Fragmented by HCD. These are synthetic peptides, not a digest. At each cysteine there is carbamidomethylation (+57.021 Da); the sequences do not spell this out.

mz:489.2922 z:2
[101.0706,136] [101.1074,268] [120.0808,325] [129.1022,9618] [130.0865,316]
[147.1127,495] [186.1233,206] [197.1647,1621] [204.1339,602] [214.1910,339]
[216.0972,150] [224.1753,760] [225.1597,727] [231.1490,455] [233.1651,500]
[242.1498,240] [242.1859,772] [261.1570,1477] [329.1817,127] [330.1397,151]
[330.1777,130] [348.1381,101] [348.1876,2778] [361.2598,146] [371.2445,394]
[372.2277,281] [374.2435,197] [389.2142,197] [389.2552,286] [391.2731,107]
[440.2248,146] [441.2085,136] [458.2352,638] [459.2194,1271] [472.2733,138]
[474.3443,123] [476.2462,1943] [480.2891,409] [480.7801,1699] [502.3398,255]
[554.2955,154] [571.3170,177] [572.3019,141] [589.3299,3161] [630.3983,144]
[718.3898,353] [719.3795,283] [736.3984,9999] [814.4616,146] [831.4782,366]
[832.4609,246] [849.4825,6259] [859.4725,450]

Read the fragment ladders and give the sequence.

Neutral precursor mass: 976.570 Da, from m/z 489.2922 at charge 2+.

y ladder (C-terminus first), start = water + proton (19.018):
y1 147.1127: +128.0949 = K
y2 204.1339: +57.0212 = G
y3 261.1570: +57.0231 = G
y4 348.1876: +87.0306 = S
y5 476.2462: +128.0586 = Q
y6 589.3299: +113.0837 = L/I
y7 736.3984: +147.0685 = F
y8 849.4825: +113.0841 = L/I
The whole peptide (MH+) lies 128.09 above the last y ion, matching K

With a proton (1.007) as the starting point, the b ladder from the N-terminus reads:
b2 242.1859: +241.1786 = a gap consistent with K + L/I
b3 389.2552: +147.0693 = F
b4 502.3398: +113.0846 = L/I
b5 630.3983: +128.0585 = Q
b(n) 831.4782: +201.0799 = a gap consistent with N + S
From the end of the b ladder to the whole peptide (MH+, less water): 128.09 = K

For the matched peptide, KLFLQSGGK, the calculated mass is 976.571 Da. Note that the steps do not separate L from I.

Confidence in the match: 0.99
Ion assignments:
- 101.0706: Imm-Q
- 101.1074: a1
- 120.0808: Imm-F
- 129.1022: y1-H2O
- 130.0865: y1-NH3
- 147.1127: y1
- 186.1233: y2-H2O
- 204.1339: y2
- 214.1910: a2
- 216.0972: int(QS)
- 224.1753: b2-H2O
- 225.1597: b2-NH3
- 242.1498: int(LQ)
- 242.1859: b2
- 261.1570: y3
- 329.1817: int(LQS)
- 330.1397: int(QSGG)
- 330.1777: y4-H2O
- 348.1876: y4
- 361.2598: a3
- 371.2445: b3-H2O
- 372.2277: b3-NH3
- 374.2435: int(LFL)
- 389.2552: b3
- 458.2352: y5-H2O
- 459.2194: y5-NH3
- 474.3443: a4
- 476.2462: y5
- 480.2891: prec-H2O++
- 480.7801: prec-NH3++
- 502.3398: b4
- 571.3170: y6-H2O
- 572.3019: y6-NH3
- 589.3299: y6
- 630.3983: b5
- 718.3898: y7-H2O
- 736.3984: y7
- 831.4782: b8
- 832.4609: y8-NH3
- 849.4825: y8